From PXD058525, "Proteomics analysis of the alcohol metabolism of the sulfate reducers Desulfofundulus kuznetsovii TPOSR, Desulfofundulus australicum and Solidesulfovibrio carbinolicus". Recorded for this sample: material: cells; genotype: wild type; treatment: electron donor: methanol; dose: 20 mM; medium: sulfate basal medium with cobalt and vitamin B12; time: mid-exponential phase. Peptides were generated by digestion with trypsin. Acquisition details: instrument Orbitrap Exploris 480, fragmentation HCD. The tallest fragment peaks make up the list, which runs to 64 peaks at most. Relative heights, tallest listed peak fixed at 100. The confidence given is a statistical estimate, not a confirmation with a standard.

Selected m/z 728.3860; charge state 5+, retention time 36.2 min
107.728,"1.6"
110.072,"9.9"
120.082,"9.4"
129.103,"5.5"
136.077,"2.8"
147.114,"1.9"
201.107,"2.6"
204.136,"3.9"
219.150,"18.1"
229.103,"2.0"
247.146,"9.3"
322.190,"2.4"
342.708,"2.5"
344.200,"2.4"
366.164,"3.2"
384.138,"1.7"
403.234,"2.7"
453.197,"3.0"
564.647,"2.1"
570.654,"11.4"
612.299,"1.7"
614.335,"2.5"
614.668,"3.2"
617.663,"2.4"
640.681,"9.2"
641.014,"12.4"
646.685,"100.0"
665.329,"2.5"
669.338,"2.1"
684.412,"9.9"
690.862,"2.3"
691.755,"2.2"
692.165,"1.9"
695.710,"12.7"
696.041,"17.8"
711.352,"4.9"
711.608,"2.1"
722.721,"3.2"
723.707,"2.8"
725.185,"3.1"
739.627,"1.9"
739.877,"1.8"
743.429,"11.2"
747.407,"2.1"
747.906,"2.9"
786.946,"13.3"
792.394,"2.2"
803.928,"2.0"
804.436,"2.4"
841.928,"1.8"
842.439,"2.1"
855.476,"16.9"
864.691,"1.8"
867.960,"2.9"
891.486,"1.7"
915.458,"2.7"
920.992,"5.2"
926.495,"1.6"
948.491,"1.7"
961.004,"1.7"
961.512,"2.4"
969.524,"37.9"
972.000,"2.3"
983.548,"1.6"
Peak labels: 110.072 (imm. H); 136.077 (imm. Y); 322.190 (b3); 342.708 (y6(2+)); 684.412 (y6); 690.862 (b12(2+)); 747.407 (b13(2+)); 747.906 (b13(2+) 13C); 983.548 (y9)
Putative IDs:
- LAHLVKPEDVDYLIVNHVEMDHSGELPELVAR	60%
- another sequence or form	40%